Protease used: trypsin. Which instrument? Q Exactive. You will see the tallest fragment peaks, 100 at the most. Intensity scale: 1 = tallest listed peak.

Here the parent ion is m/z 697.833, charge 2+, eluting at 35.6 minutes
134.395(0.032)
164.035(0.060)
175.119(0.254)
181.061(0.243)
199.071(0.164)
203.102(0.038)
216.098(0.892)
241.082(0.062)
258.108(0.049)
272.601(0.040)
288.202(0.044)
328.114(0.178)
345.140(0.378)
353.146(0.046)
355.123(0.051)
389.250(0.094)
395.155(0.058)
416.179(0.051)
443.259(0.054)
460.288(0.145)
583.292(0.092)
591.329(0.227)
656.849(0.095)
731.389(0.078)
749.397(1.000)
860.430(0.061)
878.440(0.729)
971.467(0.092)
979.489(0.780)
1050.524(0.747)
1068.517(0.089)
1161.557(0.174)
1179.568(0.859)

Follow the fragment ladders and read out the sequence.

The neutral mass of the precursor (m/z 697.833, 2+) is 1393.651 Da.

Beginning at water plus a proton (19.018), read the y ions from the C-terminus:
y1 175.119: +156.101 = R
y2 288.202: +113.083 = L/I
y3 389.250: +101.048 = T
y4 460.288: +71.038 = A
y5 591.329: +131.041 = M
y7 749.397: +158.068 = a gap, perhaps A + S, or G + T
y8 878.440: +129.043 = E
y9 979.489: +101.049 = T
y10 1050.524: +71.035 = A
y11 1179.568: +129.044 = E
From the last y ion to the intact peptide (MH+): 215.09 = a gap, perhaps N + T, or Q + S

The b ladder begins at 1.007 (a proton) and is read from the N-terminus:
b2 216.098: +215.091 = a gap, perhaps N + T, or Q + S
b3 345.140: +129.042 = E
b4 416.179: +71.039 = A

Together the steps give [215.091]EATE[158.068]MATLR, with each open stretch written as its mass. Any L could be I.

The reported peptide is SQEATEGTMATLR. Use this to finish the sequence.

- SQ: calculated 215.091, observed 215.091
- GT: calculated 158.069, observed 158.068
The whole peptide comes to 1393.651 Da, against 1393.651 measured.

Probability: 0.99
Identified fragments: 175.119 y1; 199.071 b2-NH3; 216.098 b2; 258.108 QE internal; 288.202 y2; 328.114 b3-NH3; 345.140 b3; 389.250 y3; 416.179 b4; 443.259 y4-NH3; 460.288 y4; 591.329 y5; 731.389 y7-H2O; 749.397 y7; 860.430 y8-H2O; 878.440 y8; 979.489 y9; 1050.524 y10; 1161.557 y11-H2O; 1179.568 y11